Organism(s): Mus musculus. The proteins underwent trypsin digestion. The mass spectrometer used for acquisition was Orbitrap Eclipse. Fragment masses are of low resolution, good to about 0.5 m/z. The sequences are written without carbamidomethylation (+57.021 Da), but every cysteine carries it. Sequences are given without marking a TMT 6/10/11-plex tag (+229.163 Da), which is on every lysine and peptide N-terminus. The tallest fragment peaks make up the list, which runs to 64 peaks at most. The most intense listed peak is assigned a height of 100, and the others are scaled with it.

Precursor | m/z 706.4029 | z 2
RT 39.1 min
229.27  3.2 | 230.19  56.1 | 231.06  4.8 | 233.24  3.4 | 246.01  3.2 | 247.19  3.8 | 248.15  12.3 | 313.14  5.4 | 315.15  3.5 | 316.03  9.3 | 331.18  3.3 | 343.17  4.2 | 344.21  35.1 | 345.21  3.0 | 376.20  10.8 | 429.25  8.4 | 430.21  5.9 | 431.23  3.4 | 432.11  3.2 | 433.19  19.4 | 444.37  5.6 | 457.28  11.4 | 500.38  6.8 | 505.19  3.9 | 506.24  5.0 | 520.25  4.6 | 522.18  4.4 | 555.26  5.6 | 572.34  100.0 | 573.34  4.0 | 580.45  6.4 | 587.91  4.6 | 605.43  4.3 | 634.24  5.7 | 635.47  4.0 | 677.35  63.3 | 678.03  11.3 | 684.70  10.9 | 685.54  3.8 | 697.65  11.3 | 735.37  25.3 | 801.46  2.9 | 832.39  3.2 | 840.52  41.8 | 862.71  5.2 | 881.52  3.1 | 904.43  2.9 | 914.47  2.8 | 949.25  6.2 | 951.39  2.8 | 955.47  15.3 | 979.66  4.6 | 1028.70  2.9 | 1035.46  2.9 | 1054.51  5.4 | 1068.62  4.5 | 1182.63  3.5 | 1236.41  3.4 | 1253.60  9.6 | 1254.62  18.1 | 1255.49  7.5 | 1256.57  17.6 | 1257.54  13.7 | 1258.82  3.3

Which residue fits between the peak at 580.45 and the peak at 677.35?
The spacing of 96.90 matches proline (P), whose residue mass is 97.05.

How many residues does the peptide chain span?
It has 8 residues.

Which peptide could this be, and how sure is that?
NLDYPFGK (99%)

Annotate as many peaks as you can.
{"376.20": "y1", "433.19": "y2", "580.45": "y3", "677.35": "y4", "840.52": "y5", "955.47": "y6", "1068.62": "y7", "344.21": "b1", "457.28": "b2", "572.34": "b3", "735.37": "b4", "832.39": "b5", "555.26": "b3-NH3", "429.25": "a2", "697.65": "parent-H2O²⁺", "573.34": "b3 M+1"}

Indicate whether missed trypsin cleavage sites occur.
No.

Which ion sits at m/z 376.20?
m/z 376.20 corresponds to y1, i.e. the last residue (K), charge 1+.

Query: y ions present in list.
y1, y2, y3, y4, y5, y6 and y7.

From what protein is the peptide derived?
N-acylethanolamine-hydrolyzing acid amidase (Naaa, Q9D7V9), residues 148 to 155.